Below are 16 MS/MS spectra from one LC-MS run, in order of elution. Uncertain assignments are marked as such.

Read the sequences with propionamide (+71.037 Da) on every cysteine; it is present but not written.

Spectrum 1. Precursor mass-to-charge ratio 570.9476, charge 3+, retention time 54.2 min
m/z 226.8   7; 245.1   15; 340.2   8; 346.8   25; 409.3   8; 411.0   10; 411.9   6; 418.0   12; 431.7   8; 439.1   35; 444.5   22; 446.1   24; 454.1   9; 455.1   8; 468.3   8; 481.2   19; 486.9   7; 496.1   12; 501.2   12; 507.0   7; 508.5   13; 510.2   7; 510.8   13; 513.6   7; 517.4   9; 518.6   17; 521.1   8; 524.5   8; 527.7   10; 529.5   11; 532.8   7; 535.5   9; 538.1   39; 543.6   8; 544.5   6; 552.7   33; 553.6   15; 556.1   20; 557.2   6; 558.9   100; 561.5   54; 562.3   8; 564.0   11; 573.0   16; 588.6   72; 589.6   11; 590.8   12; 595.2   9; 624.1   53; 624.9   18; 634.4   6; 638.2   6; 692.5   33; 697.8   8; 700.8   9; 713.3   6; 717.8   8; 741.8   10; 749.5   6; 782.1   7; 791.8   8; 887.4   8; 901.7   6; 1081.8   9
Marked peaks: y6++ 346.8 | b4-H2O 446.1 | y8++ 481.2 | y14+++ 527.7 | y9++ 538.1 | y10++ 588.6 | y5 595.2 | y11++ 624.1 | y6 692.5 | b7 749.5 | b8-H2O 887.4
Putative IDs:
1) EGNYATLRLPSGEM(ox)R at M+1 | 98%

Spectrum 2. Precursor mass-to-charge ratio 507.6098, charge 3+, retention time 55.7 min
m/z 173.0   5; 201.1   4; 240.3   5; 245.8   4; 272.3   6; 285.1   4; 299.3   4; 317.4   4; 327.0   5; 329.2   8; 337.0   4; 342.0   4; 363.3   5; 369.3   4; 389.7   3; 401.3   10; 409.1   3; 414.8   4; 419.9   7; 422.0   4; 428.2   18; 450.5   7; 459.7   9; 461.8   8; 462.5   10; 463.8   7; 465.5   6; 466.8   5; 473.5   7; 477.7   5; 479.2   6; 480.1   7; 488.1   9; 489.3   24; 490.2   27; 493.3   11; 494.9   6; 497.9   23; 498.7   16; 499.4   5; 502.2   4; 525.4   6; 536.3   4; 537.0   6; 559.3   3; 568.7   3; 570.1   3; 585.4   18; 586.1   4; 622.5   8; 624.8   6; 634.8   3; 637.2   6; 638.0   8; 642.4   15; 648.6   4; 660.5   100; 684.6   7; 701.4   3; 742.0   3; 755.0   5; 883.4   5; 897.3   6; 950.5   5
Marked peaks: b2 201.1 | b3 272.3 | y9++ 525.4 | y11++ 624.8 | y12++ 660.5
Putative IDs:
1) TVAQAEALKAFNEK at M+1 | 30%

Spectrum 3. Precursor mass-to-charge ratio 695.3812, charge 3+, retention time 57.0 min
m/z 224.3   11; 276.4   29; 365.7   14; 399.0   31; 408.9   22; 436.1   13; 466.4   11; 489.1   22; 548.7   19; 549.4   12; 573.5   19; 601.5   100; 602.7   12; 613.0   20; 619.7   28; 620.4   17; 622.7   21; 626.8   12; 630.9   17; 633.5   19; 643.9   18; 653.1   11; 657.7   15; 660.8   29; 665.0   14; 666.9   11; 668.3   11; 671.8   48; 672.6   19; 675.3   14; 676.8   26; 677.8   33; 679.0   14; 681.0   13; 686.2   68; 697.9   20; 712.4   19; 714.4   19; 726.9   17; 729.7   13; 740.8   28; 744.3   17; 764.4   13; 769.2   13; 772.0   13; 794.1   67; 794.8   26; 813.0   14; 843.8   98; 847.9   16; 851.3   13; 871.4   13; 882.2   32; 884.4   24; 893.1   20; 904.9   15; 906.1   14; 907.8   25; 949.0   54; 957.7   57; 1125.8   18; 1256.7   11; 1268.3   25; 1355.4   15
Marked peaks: y2 276.4 | b4 399.0 | y7++ 408.9 | y8++ 466.4 | y5 601.5 | y5 M+1 602.7 | y11++ 622.7 | y18+++ 671.8 | b7 or y6-NH3 712.4 | y6 729.7 | y13++ 744.3 | y14++ 794.1 | y15++ 843.8 | y16++ 893.1 | b17++ 904.9 | y17++ 957.7
Putative IDs:
1) AVEVVVDELKAN(deam)SKPVETR | 95%

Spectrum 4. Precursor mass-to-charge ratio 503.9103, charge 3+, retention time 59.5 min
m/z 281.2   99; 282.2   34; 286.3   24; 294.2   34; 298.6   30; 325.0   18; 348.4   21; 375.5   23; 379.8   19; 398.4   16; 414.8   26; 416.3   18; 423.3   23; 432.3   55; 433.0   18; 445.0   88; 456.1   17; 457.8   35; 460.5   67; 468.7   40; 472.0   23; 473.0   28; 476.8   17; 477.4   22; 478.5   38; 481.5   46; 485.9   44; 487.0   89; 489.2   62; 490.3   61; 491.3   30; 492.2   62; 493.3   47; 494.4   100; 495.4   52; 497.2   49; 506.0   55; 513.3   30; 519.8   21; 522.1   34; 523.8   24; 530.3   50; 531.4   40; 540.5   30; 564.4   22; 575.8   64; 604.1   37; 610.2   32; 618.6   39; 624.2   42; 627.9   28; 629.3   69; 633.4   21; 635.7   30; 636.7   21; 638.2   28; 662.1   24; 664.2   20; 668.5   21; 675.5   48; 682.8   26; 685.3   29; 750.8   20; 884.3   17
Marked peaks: y4 506.0 | b6 530.3 | b7 629.3
Putative IDs:
1) NASSAVVMNEPSFR at M+1 | 80%
2) NASSAVVMN(deam)EPSFR | 15%
Deamidation and a 13C precursor both add about 1 Da.

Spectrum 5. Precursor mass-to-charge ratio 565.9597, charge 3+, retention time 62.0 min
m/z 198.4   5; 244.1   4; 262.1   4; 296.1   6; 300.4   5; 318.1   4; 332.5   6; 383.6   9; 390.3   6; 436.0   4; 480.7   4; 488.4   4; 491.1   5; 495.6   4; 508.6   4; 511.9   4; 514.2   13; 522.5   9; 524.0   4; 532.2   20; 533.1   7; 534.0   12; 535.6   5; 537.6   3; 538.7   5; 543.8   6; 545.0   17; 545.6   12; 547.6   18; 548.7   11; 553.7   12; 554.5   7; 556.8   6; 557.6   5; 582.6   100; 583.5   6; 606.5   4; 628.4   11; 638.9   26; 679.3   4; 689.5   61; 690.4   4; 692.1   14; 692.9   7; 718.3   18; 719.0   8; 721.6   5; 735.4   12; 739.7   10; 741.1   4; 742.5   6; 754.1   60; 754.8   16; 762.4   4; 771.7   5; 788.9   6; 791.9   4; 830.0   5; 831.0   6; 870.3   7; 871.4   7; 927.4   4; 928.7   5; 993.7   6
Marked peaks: b3 318.1 | b5-H2O 514.2 | b5 532.2 | b5 M+1 533.1 | y9++ 534.0 | b10++ 553.7 | y10++ 582.6 | y11++ 638.9 | y6 or y12++ 689.5 | y13++ 754.1
Putative IDs:
1) TSETIPYDVVKESAR at M+1 | 99%

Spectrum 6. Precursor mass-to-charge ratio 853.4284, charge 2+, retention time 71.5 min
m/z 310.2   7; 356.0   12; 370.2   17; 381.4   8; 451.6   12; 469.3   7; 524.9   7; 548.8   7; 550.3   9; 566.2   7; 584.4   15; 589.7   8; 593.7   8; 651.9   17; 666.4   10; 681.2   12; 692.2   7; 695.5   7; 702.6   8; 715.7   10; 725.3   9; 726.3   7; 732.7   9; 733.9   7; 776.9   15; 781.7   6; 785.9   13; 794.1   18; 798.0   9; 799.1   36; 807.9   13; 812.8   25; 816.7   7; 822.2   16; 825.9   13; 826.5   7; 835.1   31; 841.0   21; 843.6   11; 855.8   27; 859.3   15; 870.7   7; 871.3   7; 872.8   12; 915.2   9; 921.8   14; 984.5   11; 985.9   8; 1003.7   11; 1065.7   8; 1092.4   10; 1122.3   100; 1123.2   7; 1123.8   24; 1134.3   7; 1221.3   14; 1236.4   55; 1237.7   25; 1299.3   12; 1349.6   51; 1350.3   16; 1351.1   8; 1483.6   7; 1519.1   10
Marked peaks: y2 310.2 | b4 356.0 | b5 469.3 | b6-NH3 566.2 | y12-H2O++ 666.4 | p-H2O++ 843.6 | y10 1122.3 | y11 1236.4 | y12 1349.6
Putative IDs:
1) GQAVINPTDDELAAYK at M+1 | 75%
2) GQAVIN(deam)PTDDELAAYK | 10%
Deamidation and a 13C precursor both add about 1 Da.

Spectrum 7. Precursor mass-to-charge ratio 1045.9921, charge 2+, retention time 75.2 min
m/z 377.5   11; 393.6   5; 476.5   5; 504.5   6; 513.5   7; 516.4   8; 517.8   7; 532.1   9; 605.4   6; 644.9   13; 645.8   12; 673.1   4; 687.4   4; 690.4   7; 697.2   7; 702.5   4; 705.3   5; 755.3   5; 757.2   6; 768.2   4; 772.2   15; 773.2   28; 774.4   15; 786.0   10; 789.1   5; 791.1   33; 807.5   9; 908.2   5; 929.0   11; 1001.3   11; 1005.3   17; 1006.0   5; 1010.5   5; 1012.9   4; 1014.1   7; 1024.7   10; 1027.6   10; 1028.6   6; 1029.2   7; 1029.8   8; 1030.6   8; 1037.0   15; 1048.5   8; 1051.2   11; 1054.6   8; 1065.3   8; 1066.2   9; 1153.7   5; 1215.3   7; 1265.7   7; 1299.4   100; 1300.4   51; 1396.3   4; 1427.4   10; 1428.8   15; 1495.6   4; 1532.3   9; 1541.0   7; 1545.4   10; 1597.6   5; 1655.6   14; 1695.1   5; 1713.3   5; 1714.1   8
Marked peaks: b5-H2O 532.1 | y5 605.4 | y6 768.2 | b7-H2O 773.2 | b7-H2O M+1 774.4 | b7 791.1 | y8-H2O 908.2 | y11 1299.4 | y11 M+1 1300.4 | y12 1427.4 | b14-NH3 1597.6 | y14 1655.6
Putative IDs:
1) VATYDLQPEM(ox)SAYEVTEK at M+1 | 90%

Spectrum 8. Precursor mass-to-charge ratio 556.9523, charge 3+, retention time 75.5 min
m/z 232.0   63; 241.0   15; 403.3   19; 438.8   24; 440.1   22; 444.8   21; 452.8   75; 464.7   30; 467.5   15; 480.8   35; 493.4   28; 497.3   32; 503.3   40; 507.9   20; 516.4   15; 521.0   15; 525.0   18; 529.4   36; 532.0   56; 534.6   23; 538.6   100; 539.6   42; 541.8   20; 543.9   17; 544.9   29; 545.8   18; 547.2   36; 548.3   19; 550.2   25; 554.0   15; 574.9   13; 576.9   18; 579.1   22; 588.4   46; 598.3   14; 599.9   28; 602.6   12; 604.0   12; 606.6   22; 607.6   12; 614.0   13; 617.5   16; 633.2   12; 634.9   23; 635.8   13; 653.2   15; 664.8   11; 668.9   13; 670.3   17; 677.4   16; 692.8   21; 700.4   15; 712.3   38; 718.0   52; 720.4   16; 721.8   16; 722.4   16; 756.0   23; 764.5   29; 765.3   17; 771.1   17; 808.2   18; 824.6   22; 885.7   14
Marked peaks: b6++ 403.3 | b7++ 452.8 | y5 493.4 | b9++ 532.0 | b10++ 588.4 | y6 606.6 | y7 677.4 | y13++ 712.3 | y8 764.5
Putative IDs:
1) CAHKFFVSALASGMK at M+1 | 99%

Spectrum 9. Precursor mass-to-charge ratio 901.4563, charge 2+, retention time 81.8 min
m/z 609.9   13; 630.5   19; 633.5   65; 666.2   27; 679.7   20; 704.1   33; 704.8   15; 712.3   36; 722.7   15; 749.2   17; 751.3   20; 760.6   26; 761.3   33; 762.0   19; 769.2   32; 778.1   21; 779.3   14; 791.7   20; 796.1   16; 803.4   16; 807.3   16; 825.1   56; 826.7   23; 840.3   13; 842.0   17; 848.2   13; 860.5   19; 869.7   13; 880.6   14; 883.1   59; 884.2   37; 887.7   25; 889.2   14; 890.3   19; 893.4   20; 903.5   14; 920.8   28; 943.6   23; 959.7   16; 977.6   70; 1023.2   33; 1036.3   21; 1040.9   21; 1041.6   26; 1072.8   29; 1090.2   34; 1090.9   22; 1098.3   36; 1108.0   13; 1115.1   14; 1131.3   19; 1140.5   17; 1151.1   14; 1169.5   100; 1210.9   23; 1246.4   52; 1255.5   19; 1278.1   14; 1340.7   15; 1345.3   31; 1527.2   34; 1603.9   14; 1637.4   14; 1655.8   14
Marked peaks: y5 633.5 | y6 704.1 | b7 712.3 | y7 761.3 | b8-H2O 807.3 | y8 890.3 | y9 977.6 | b10 1041.6 | y10 1090.2 | b11 1098.3 | b12 1169.5 | y12 1246.4 | b14 1340.7 | y13 1345.3 | y15 1603.9 | b16 1655.8
Putative IDs:
1) VVEEVGVLSEGANGWQ(deam)K | 50%
2) VVEEVGVLSEGAN(deam)GWQK | 50%
The doubt is over which residue is modified.

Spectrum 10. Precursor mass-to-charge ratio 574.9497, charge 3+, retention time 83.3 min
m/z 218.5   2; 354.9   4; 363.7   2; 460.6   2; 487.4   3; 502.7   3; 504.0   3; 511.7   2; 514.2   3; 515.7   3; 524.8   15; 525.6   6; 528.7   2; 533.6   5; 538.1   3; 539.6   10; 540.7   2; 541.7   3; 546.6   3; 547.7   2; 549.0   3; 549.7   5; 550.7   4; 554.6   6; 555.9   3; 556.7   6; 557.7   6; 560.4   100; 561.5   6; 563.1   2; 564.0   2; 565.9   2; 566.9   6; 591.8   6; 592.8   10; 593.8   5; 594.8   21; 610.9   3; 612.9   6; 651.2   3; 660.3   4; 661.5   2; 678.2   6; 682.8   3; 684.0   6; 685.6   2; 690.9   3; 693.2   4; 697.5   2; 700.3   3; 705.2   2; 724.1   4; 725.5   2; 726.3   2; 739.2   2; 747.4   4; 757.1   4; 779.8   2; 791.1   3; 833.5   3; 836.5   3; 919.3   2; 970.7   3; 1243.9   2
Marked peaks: no assignments
Putative IDs: none found

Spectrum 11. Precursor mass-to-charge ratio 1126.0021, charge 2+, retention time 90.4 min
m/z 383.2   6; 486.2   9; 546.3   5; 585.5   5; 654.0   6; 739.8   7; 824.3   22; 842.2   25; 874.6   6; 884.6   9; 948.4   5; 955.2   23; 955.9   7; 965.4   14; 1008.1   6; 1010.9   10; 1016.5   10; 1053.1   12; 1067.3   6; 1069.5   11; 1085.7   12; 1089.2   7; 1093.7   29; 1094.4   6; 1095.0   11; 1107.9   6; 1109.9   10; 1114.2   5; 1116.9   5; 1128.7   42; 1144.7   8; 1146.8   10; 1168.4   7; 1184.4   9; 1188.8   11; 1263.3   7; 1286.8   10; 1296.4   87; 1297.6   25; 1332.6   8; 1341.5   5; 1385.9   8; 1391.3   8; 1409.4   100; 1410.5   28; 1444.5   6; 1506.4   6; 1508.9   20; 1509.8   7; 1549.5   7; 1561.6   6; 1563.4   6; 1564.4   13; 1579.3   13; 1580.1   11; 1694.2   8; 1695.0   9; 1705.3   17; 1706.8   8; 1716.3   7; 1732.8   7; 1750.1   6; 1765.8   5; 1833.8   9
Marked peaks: b5 486.2 | b7-H2O 654.0 | b9-H2O 824.3 | b9 842.2 | b10 955.2 | p-H2O++ 1116.9 | y12 1296.4 | y12 M+1 1297.6 | y13-H2O 1391.3 | y13 1409.4 | y13 M+1 1410.5 | y15-H2O 1561.6 | y17 1765.8 | b18 1833.8
Putative IDs:
1) GELADADAVLCMACGDGVQTVA | 45%

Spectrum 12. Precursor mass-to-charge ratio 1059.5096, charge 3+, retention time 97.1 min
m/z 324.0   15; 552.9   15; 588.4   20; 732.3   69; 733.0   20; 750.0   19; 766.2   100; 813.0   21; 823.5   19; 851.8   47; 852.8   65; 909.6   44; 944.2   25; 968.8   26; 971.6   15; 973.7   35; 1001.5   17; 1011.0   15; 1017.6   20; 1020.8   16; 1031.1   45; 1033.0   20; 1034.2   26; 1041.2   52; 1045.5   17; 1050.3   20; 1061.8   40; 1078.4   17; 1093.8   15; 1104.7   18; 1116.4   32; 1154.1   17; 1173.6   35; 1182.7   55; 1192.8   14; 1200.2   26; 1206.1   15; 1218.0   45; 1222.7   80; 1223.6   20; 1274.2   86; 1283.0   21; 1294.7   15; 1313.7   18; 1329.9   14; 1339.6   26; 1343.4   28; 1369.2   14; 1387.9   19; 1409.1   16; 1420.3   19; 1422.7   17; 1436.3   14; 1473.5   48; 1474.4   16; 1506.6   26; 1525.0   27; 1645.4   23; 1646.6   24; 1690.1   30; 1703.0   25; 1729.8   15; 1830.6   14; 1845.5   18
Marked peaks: y5 588.4 | y7 732.3 | b15++ 766.2 | y15++ or b16++ 823.5 | y16++ or b17++ 851.8 | y17++ 909.6 | y27+++ 968.8 | y18++ 973.7 | y19++ 1031.1 | b21++ 1116.4 | y21++ 1154.1 | y22-H2O++ 1173.6 | y22++ 1182.7 | y23++ 1218.0 | b23++ 1222.7 | b25++ 1294.7 | y25++ 1339.6 | b26++ 1343.4 | y13 or b14 1473.5 | y16 or b17 1703.0
Putative IDs:
1) AAELLDQAGFVDKDGDGMRELPDGSPMNVK at M+1 | 98%

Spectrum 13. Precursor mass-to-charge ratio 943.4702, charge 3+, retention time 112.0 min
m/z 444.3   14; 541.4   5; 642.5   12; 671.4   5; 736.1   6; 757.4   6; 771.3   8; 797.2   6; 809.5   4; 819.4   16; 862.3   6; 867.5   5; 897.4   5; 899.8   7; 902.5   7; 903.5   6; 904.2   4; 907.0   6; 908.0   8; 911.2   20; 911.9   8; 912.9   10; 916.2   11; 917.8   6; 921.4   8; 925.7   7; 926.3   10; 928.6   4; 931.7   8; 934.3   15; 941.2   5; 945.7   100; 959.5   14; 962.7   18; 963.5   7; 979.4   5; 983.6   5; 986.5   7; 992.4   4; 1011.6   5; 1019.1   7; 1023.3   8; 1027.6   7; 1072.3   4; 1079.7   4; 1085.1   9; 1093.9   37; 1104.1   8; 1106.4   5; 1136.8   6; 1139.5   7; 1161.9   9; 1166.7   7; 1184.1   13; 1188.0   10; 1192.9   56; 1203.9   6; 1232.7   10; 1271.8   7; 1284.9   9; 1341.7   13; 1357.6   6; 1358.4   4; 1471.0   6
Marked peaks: y4 444.3 | y6 642.5 | b13++ 736.1 | y7 757.4 | b14++ 771.3 | b16++ 902.5 | b8 or b17++ 959.5 | b20-H2O++ 1085.1 | b20++ 1093.9 | b22-H2O++ 1184.1 | b22++ 1192.9 | b23-H2O++ 1232.7 | b25++ or y13-NH3 1341.7 | b13 1471.0
Putative IDs:
1) DGFVKEWPEVGLIAM(ox)N(deam)NPGDPTPSLK | 45%
2) DGFVKEWPEVGLIAM(ox)NNPGDPTPSLK at M+1 | 20%
3) DGFVKEWPEVGLIAM(ox)NN(deam)PGDPTPSLK | 15%

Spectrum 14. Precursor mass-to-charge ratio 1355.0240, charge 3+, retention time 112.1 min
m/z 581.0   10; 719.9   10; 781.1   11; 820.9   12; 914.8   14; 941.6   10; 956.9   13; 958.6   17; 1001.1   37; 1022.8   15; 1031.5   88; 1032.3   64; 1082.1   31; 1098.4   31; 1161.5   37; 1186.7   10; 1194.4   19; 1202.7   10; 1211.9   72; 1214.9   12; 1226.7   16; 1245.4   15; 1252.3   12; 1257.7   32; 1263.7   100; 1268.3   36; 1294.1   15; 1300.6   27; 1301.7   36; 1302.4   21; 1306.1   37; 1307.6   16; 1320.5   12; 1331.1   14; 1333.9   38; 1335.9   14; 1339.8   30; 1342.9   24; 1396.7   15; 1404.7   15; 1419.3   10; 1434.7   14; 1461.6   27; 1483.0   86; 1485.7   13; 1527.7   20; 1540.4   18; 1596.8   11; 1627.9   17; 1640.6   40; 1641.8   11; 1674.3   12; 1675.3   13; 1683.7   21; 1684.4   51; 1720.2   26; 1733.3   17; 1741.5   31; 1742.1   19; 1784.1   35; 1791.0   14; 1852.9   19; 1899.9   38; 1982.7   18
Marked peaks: b6 581.0 | b15++ 820.9 | b17++ 914.8 | b29+++ 956.9 | b19++ 1001.1 | y21++ 1031.5 | y22++ 1082.1 | b10 1098.4 | y24++ or y34+++ 1161.5 | y11 or y35+++ 1194.4 | y25-H2O++ 1202.7 | y25++ 1211.9 | y37+++ 1263.7 | y26++ or b38+++ 1268.3 | b39+++ 1306.1 | y12 1307.6 | b27-H2O++ 1320.5 | y27++ 1333.9 | y13 1404.7 | y29++ 1419.3 | b29++ 1434.7 | y14 1461.6 | y30++ 1483.0 | b30++ 1485.7 | y31++ 1540.4 | y32++ 1596.8 | b33++ 1627.9 | b15 1640.6 | y33++ 1683.7 | b34++ 1684.4 | b35++ 1720.2 | y34++ or b16 1741.5 | b36++ 1784.1 | y35++ 1791.0 | b37++ 1852.9 | b18 1899.9 | b19-H2O 1982.7
Putative IDs:
1) TGDAHVDCLDKVAMITSATPGCGGGTGPITTALLAQHVIK at M+1 | 99%

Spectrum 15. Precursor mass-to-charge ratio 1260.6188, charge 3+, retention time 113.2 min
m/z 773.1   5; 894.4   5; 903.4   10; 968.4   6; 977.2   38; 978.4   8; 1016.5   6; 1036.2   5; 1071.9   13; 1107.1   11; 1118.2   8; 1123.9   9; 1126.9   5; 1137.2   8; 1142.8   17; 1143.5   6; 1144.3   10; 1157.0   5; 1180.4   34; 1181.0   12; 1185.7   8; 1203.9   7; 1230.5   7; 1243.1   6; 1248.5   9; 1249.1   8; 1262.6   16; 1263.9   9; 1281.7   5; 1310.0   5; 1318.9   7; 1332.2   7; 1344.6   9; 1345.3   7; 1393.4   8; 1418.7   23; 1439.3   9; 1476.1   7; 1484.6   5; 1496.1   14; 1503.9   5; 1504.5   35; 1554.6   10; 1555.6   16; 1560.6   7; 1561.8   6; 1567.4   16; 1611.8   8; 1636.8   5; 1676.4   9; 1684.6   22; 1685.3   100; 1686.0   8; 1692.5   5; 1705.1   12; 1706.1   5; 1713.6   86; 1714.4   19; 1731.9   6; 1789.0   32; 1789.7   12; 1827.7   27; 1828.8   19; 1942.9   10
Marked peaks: b8 773.1 | y9 903.4 | b20++ 977.2 | y10 1016.5 | y20++ 1036.2 | y21++ 1071.9 | y22++ 1107.1 | y34+++ 1142.8 | y11 1144.3 | y35+++ 1180.4 | y36+++ 1203.9 | b13-H2O 1230.5 | b13 1248.5 | y26++ 1332.2 | y13 1344.6 | b14-H2O 1393.4 | b29++ 1439.3 | b30++ 1496.1 | y30++ 1504.5 | y31++ 1554.6 | b31++ 1560.6 | b16 1567.4 | y33++ 1685.3 | y34++ 1713.6 | b36++ 1789.0 | y18 1827.7 | y18 M+1 1828.8 | y19 1942.9
Putative IDs:
1) IGALGPYTGDTAMYGVAAKN(deam)GIELAAEQINENGGIDGK | 90%

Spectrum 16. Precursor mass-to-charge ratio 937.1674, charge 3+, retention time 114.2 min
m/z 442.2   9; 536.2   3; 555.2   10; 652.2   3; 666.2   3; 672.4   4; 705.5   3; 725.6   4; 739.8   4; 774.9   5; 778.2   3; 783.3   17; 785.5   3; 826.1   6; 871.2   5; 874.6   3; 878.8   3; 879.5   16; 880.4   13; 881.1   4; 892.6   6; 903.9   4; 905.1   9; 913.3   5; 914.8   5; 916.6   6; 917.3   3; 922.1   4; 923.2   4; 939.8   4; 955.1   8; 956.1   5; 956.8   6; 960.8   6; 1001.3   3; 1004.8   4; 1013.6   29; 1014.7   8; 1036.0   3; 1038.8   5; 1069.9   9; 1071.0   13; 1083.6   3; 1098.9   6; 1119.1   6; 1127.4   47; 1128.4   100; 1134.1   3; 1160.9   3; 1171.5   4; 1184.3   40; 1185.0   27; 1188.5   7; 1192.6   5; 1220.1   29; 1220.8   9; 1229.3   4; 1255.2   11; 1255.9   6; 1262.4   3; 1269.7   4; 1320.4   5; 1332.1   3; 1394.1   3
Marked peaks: b5 442.2 | b6 555.2 | b8 783.3 | y19++ 1013.6 | y20++ 1069.9 | y21++ 1127.4 | y22++ 1184.3 | y23++ 1220.1 | y24++ 1255.2
Putative IDs:
1) AVEAAIDLPLVVAGCNNAEKDGDLLVK at M+1 | 60%
2) AVEAAIDLPLVVAGCNN(deam)AEKDGDLLVK | 15%
3) AVEAAIDLPLVVAGCN(deam)NAEKDGDLLVK | 10%

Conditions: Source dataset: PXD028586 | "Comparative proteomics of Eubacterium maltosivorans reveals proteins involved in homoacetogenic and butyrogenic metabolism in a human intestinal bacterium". The sample comes from Eubacterium maltosivorans. Sample conditions: material: cells; time: late exponential phase. Digestion protease: trypsin. Spectra from LTQ Orbitrap, fragmentation method CID. MS2 resolution: low (0.5 m/z tolerance).